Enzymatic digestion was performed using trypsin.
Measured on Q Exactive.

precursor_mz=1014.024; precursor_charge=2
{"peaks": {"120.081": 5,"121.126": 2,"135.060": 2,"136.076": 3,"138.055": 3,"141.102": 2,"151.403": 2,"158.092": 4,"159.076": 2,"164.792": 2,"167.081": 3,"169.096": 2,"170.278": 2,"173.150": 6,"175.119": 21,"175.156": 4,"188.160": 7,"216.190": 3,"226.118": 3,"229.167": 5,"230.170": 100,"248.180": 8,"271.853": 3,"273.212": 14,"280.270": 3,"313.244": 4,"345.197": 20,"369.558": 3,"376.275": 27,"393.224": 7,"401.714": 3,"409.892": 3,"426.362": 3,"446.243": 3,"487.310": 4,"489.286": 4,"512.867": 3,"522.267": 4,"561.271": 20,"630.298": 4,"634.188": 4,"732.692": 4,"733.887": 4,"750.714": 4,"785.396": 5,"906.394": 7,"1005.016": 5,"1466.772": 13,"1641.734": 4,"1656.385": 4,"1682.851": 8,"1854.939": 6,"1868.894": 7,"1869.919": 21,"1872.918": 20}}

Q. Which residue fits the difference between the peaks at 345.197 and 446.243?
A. It works out to 101.046, which fits threonine (T) (residue mass 101.048).

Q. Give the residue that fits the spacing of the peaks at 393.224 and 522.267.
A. The spacing comes out at 129.043. That corresponds to glutamate (E), residue mass 129.043.

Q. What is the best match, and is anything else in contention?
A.
* (+229.16)-DTDSEEELK(+229.16)EAFR [0.99]

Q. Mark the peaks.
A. 120.081 = immonium F, 158.092 = y1-NH3+, 175.119 = y1+, 230.170 = tag ion, 345.197 = b1+, 393.224 = y3+, 446.243 = b2+, 522.267 = y4+, 561.271 = b3+, 630.298 = b4-H2O+, 733.887 = y10++, 906.394 = b6+, 1005.016 = precursor-H2O++, 1466.772 = y10+, 1682.851 = y12+

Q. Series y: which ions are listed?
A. y1, y3, y4, y10 and y12.